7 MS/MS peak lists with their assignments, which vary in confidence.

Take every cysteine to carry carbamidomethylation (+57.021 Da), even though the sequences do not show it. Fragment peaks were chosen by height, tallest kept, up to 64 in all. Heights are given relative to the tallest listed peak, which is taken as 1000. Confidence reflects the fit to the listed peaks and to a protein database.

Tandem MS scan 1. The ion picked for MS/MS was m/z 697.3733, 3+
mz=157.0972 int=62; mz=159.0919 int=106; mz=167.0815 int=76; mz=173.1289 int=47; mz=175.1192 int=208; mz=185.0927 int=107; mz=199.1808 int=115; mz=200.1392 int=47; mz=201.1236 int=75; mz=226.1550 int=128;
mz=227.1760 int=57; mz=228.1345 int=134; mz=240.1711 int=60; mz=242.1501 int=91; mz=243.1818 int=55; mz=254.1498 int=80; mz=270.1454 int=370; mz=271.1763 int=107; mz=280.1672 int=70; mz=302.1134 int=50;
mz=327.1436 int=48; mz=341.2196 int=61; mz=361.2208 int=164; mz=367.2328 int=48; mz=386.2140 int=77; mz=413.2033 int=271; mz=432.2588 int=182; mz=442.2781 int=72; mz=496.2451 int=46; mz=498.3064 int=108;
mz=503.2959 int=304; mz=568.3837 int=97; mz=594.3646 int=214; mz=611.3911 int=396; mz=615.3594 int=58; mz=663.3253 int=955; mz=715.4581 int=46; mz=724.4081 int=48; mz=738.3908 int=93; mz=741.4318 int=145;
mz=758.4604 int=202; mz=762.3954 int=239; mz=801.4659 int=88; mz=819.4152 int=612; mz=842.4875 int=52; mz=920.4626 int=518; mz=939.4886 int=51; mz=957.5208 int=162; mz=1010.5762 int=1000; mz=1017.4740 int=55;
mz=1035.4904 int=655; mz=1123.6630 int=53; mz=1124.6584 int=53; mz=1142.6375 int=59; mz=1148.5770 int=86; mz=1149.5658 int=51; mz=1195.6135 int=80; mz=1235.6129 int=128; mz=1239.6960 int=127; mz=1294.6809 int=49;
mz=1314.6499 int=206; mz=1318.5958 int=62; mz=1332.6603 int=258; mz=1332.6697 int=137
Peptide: K(+43.01)VLNIFPSIDTGVCAASVR
Match confidence: weak, 60%
Lower-ranked matches: (+43.01)-KVLNIFPSIDTGVCAASVR - very weak, 30%
Ion assignments for the first candidate:
| m/z | ion |
|---|---|
| 175.1192 | y1 |
| 361.2208 | y3 |
| 432.2588 | y4 |
| 503.2959 | y5 |
| 663.3253 | y6 |
| 762.3954 | y7 |
| 819.4152 | y8 |
| 920.4626 | y9 |
| 1035.4904 | y10 |
| 1148.5770 | y11 |
| 1235.6129 | y12 |
| 1332.6603 | y13 |
| 271.1763 | b2 |
| 498.3064 | b4 |
| 611.3911 | b5 |
| 758.4604 | b6 |
| 1017.4740 | y10-H2O |
| 1314.6499 | y13-H2O |
| 254.1498 | b2-NH3 |
| 367.2328 | b3-NH3 |
| 594.3646 | b5-NH3 |
| 741.4318 | b6-NH3 |
| 243.1818 | a2 |
| 157.0972 | int GV |
| 167.0815 | int PS-H2O |
| 173.1289 | int SI-CO |
| 185.0927 | int PS |
| 200.1392 | int LN-CO |
| 201.1236 | int SI |
| 228.1345 | int LN |
| 341.2196 | int LNI |
| 413.2033 | int PSID |

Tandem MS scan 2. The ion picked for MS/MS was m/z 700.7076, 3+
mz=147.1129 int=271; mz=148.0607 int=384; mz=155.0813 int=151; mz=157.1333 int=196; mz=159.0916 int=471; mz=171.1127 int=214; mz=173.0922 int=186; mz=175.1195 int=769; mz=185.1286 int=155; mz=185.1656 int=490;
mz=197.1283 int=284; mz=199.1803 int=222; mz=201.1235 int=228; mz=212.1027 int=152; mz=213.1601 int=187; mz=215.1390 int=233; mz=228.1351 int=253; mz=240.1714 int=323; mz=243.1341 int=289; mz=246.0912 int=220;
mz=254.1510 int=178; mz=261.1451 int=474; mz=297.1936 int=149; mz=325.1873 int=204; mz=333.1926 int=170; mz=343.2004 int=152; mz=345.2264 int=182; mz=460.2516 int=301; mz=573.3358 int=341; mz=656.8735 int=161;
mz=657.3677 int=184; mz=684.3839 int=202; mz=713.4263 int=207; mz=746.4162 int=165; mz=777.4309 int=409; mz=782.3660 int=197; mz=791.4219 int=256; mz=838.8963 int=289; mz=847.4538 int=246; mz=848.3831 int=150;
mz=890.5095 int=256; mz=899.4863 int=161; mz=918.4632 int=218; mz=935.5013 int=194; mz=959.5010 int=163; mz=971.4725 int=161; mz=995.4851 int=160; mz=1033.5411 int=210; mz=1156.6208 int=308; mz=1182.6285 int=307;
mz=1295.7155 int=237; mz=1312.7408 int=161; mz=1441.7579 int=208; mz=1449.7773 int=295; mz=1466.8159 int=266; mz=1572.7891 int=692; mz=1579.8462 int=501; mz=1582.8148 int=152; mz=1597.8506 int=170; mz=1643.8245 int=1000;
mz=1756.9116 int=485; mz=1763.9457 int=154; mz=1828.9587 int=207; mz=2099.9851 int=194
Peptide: LGTALAMAVDHEIGM(+15.99)VSLVR selected as M+1
Match confidence: strong, 90%
Ion assignments:
| m/z | ion |
|---|---|
| 175.1195 | y1 |
| 777.4309 | y7 |
| 890.5095 | y8 |
| 1156.6208 | y10 |
| 1441.7579 | y13 |
| 1572.7891 | y14 |
| 1643.8245 | y15 |
| 1756.9116 | y16 |
| 171.1127 | b2 |
| 343.2004 | b4 |
| 1763.9457 | y17-CH4SO |
| 254.1510 | b3-H2O |
| 325.1873 | b4-H2O |

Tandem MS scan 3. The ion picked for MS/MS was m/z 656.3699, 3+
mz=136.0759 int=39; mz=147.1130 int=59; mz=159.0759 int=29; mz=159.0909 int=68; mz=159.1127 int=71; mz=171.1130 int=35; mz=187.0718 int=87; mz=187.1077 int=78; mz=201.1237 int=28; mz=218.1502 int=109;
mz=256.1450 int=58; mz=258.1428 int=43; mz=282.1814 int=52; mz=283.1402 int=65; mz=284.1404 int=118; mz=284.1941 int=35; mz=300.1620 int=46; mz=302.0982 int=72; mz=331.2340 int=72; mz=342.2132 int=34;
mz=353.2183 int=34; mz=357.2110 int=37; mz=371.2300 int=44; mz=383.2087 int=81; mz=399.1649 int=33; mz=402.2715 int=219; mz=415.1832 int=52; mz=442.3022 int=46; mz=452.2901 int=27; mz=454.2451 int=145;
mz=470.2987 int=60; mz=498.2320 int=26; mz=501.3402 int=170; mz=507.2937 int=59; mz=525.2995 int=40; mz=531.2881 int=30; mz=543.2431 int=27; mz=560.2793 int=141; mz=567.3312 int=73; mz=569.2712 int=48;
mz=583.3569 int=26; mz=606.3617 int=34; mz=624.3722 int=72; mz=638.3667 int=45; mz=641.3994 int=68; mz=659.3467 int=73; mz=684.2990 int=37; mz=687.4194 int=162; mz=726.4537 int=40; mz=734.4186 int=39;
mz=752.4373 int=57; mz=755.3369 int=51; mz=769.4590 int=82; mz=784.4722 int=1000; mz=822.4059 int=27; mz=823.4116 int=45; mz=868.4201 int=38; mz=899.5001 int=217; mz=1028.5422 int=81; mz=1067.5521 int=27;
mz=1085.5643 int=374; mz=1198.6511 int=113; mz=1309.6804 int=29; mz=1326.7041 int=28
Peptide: VSLGLK(+43.01)QLGEDPWVAIAK
Match confidence: strong, 90%
Ion assignments:
| m/z | ion |
|---|---|
| 147.1130 | y1 |
| 218.1502 | y2 |
| 331.2340 | y3 |
| 402.2715 | y4 |
| 501.3402 | y5 |
| 687.4194 | y6 |
| 784.4722 | y7 |
| 899.5001 | y8 |
| 1028.5422 | y9 |
| 1085.5643 | y10 |
| 1198.6511 | y11 |
| 1326.7041 | y12 |
| 187.1077 | b2 |
| 357.2110 | b4 |
| 470.2987 | b5 |
| 641.3994 | b6 |
| 769.4590 | b7 |
| 201.1237 | y2-NH3 |
| 1067.5521 | y10-H2O |
| 1309.6804 | y12-NH3 |
| 282.1814 | b3-H2O |
| 452.2901 | b5-H2O |
| 624.3722 | b6-NH3 |
| 752.4373 | b7-NH3 |
| 159.1127 | a2 |
| 442.3022 | a5 |
| 159.0759 | int GE-CO |
| 171.1130 | int LG |
| 187.0718 | int GE |
| 256.1450 | int PW-CO |
| 258.1428 | int SLG |
| 284.1404 | int PW |
| 302.0982 | int GED |
| 342.2132 | int GLK(+43.01) |
| 371.2300 | int SLGL |
| 383.2087 | int PWV |
| 399.1649 | int DPW |
| 415.1832 | int LGED |
| 454.2451 | int PWVA |
| 498.2320 | int DPWV |
| 567.3312 | int PWVAI |
| 638.3667 | int PWVAIA |
| 159.0909 | W immonium |

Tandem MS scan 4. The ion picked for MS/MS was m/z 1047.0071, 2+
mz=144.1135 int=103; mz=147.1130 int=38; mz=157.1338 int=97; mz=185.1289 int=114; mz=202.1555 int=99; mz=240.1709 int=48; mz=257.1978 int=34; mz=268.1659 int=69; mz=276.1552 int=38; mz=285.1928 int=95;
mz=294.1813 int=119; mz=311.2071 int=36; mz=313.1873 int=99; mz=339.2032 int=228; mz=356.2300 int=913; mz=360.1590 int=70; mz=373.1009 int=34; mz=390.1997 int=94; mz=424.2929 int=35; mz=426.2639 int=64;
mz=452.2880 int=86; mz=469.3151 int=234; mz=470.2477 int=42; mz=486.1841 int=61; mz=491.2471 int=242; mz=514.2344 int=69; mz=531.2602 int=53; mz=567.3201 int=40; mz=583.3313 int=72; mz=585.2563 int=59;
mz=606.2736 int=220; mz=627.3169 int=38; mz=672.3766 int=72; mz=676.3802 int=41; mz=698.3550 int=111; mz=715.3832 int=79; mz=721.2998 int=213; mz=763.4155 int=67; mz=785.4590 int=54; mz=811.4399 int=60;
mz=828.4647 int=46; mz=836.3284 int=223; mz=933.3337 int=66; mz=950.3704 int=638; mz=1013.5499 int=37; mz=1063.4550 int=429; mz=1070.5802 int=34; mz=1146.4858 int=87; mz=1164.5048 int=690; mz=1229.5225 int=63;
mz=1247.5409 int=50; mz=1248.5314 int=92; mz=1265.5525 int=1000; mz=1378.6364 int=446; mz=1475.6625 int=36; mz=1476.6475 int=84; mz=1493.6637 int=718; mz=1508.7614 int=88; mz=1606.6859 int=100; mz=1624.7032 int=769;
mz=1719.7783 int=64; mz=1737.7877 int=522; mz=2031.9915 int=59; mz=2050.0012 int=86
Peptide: ALK(+43.01)LMDLTTLNDDDTNEK
Match confidence: strong, 90%
Ion assignments:
| m/z | ion |
|---|---|
| 147.1130 | y1 |
| 276.1552 | y2 |
| 390.1997 | y3 |
| 491.2471 | y4 |
| 606.2736 | y5 |
| 721.2998 | y6 |
| 836.3284 | y7 |
| 950.3704 | y8 |
| 1063.4550 | y9 |
| 1164.5048 | y10 |
| 1265.5525 | y11 |
| 1378.6364 | y12 |
| 1493.6637 | y13 |
| 1624.7032 | y14 |
| 1737.7877 | y15 |
| 185.1289 | b2 |
| 356.2300 | b3 |
| 469.3151 | b4 |
| 715.3832 | b6 |
| 828.4647 | b7 |
| 1146.4858 | y10-H2O |
| 1247.5409 | y11-H2O |
| 1248.5314 | y11-NH3 |
| 1475.6625 | y13-H2O |
| 1476.6475 | y13-NH3 |
| 1606.6859 | y14-H2O |
| 1719.7783 | y15-H2O |
| 339.2032 | b3-NH3 |
| 452.2880 | b4-NH3 |
| 583.3313 | b5-NH3 |
| 698.3550 | b6-NH3 |
| 811.4399 | b7-NH3 |
| 157.1338 | a2 |
| 257.1978 | int LK(+43.01)-CO |
| 285.1928 | int LK(+43.01) |
| 360.1590 | int LMD |
| 531.2602 | int K(+43.01)LMD |

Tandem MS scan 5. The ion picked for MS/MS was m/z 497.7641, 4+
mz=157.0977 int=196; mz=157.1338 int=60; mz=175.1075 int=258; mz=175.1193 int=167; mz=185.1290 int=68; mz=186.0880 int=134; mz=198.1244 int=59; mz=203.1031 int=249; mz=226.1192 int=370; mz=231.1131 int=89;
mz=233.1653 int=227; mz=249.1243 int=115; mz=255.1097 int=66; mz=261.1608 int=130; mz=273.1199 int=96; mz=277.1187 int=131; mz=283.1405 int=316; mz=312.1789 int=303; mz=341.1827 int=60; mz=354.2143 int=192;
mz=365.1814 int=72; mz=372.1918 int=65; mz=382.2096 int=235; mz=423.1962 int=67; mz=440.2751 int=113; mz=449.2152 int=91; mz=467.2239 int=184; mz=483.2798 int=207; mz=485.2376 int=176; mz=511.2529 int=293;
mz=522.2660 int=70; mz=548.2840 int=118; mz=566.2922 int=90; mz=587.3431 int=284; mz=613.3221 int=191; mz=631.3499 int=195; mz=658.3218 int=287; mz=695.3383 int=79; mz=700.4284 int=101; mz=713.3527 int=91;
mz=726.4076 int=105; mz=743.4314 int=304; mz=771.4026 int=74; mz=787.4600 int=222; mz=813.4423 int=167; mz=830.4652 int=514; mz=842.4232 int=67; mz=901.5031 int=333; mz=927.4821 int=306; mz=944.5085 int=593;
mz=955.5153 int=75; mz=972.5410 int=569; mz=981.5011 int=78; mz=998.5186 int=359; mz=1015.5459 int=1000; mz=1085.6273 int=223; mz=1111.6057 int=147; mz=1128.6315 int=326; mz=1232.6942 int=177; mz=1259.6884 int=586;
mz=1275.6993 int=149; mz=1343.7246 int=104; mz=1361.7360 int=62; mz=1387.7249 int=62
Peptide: TTPQGVEFLANSLFK(+43.01)HR
Match confidence: moderate, 80%
Lower-ranked matches: none of these - very weak, 20%
Ion assignments:
| m/z | ion |
|---|---|
| 175.1193 | y1 |
| 312.1789 | y2 |
| 483.2798 | y3 |
| 743.4314 | y5 |
| 830.4652 | y6 |
| 944.5085 | y7 |
| 1015.5459 | y8 |
| 1128.6315 | y9 |
| 1275.6993 | y10 |
| 203.1031 | b2 |
| 485.2376 | b5 |
| 713.3527 | b7 |
| 613.3221 | y4-NH3 |
| 726.4076 | y5-NH3 |
| 813.4423 | y6-NH3 |
| 927.4821 | y7-NH3 |
| 998.5186 | y8-NH3 |
| 1111.6057 | y9-NH3 |
| 1387.7249 | y11-NH3 |
| 467.2239 | b5-H2O |
| 566.2922 | b6-H2O |
| 695.3383 | b7-H2O |
| 175.1075 | a2 |
| 157.0977 | int GV |
| 157.1338 | int LA-CO |
| 185.1290 | int LA |
| 186.0880 | int QG |
| 198.1244 | int PQ-CO |
| 226.1192 | int PQ |
| 233.1653 | int FL-CO |
| 249.1243 | int EF-CO |
| 255.1097 | int ANS-H2O |
| 261.1608 | int FL |
| 273.1199 | int ANS |
| 277.1187 | int EF |
| 283.1405 | int PQG |
| 382.2096 | int PQGV |
| 511.2529 | int PQGVE |
| 658.3218 | int PQGVEF |

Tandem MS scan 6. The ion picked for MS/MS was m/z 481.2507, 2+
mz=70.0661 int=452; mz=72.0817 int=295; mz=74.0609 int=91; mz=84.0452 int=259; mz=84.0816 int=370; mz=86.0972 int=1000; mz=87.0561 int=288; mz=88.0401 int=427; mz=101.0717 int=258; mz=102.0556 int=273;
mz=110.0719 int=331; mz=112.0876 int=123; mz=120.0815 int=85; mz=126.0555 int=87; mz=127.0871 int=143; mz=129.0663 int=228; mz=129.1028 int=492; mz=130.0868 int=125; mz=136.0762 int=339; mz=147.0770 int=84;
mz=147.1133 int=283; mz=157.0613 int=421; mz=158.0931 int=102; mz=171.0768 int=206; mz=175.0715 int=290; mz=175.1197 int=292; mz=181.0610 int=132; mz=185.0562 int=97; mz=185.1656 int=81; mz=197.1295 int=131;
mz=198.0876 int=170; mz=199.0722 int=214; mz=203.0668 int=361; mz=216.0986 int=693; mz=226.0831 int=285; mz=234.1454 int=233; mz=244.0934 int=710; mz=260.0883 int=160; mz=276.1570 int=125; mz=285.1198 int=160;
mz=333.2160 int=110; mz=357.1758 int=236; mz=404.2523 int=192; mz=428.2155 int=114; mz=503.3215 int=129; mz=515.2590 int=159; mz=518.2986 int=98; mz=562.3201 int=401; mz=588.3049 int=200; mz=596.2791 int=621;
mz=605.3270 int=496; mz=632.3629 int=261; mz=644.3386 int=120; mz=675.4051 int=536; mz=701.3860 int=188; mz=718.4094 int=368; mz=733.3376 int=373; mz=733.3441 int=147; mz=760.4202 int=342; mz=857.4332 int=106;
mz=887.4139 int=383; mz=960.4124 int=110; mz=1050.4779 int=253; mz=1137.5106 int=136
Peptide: NELSAK(+43.01)EK
Match confidence: moderate, 65%
Lower-ranked matches: none of these - very weak, 35%
Ion assignments:
| m/z | ion |
|---|---|
| 147.1133 | y1 |
| 276.1570 | y2 |
| 518.2986 | y4 |
| 605.3270 | y5 |
| 718.4094 | y6 |
| 244.0934 | b2 |
| 357.1758 | b3 |
| 129.1028 | y1-H2O |
| 130.0868 | y1-NH3 |
| 588.3049 | y5-NH3 |
| 701.3860 | y6-NH3 |
| 226.0831 | b2-H2O |
| 87.0561 | a1 |
| 216.0986 | a2 |
| 84.0452 | E-H2O immonium |
| 84.0816 | K-NH3 immonium |
| 86.0972 | L/I immonium |
| 102.0556 | E immonium |

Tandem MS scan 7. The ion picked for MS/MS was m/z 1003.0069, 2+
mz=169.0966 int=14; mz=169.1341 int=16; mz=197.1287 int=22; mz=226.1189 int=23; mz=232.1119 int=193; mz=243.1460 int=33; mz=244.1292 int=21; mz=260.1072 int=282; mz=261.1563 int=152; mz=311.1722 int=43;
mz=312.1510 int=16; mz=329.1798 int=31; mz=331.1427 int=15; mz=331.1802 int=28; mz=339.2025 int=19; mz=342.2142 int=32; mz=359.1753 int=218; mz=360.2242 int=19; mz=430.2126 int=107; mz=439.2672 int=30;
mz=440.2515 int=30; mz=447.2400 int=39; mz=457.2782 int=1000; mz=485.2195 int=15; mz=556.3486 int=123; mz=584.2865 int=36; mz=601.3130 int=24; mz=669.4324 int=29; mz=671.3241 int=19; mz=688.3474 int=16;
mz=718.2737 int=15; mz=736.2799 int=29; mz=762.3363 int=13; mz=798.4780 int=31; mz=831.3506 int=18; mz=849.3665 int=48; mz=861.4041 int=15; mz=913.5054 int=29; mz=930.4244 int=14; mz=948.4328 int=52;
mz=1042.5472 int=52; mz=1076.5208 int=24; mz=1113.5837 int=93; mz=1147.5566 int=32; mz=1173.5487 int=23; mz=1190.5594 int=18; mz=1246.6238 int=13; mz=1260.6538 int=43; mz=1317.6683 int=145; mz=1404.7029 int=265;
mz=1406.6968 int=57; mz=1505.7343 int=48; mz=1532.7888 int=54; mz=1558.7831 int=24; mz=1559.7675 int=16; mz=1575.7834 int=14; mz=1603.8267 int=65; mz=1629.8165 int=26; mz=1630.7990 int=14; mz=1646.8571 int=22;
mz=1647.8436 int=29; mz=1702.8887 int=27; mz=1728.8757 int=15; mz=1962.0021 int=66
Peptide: CVVAK(+43.01)SGFAEDEIVPVNK
Match confidence: strong, 90%
Ion assignments:
| m/z | ion |
|---|---|
| 261.1563 | y2 |
| 360.2242 | y3 |
| 457.2782 | y4 |
| 556.3486 | y5 |
| 669.4324 | y6 |
| 798.4780 | y7 |
| 913.5054 | y8 |
| 1042.5472 | y9 |
| 1113.5837 | y10 |
| 1260.6538 | y11 |
| 1317.6683 | y12 |
| 1404.7029 | y13 |
| 1646.8571 | y15 |
| 260.1072 | b2 |
| 359.1753 | b3 |
| 430.2126 | b4 |
| 601.3130 | b5 |
| 688.3474 | b6 |
| 243.1460 | y2-H2O |
| 244.1292 | y2-NH3 |
| 342.2142 | y3-H2O |
| 439.2672 | y4-H2O |
| 440.2515 | y4-NH3 |
| 1558.7831 | y14-NH3 |
| 1629.8165 | y15-NH3 |
| 1728.8757 | y16-NH3 |
| 584.2865 | b5-NH3 |
| 671.3241 | b6-NH3 |
| 232.1119 | a2 |
| 331.1802 | a3 |
| 169.1341 | int VP-CO |
| 197.1287 | int VP |
| 311.1722 | int PVN |

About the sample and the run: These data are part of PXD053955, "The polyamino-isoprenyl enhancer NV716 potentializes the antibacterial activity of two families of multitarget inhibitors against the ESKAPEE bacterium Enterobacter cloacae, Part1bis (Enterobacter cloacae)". The sample comes from Enterobacter cloacae. The digestion used trypsin. What were the spectra measured on? Q Exactive Plus. Processing: isotope clusters collapsed and converted to charge 1; other peaks left as measured.